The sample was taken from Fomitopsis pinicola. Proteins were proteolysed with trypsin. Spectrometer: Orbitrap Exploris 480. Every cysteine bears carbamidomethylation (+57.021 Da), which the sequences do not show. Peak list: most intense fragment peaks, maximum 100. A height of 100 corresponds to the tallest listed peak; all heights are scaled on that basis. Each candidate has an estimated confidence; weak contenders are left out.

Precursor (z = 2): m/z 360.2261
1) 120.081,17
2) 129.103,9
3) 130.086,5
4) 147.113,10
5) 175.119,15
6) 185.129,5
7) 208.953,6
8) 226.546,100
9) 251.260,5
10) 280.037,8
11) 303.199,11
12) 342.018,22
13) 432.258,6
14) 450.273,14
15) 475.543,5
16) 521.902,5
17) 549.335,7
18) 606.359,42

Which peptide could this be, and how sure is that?
1. LGVFGVK, 99%

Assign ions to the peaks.
606.359 → y6+
120.081 → Imm-F
450.273 → y4+
303.199 → y3+
147.113 → y1+
129.103 → y1-H2O+
549.335 → y5+
432.258 → y4-H2O+
130.086 → y1-NH3+

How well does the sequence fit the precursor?
The m/z calculates to 360.2262, so the error is -0.2 ppm.

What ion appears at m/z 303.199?
Ion y3+ is the peak at m/z 303.199: the last 3 residues (GVK), charge 1+.

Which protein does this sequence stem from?
RNA helicase (DAEQUDRAFT_767855, A0A165N7X3, Daedalea quercina), residues 572 to 578 (other genes whose proteins hold it: 1).

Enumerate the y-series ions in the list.
y1, y3, y4, y5 and y6.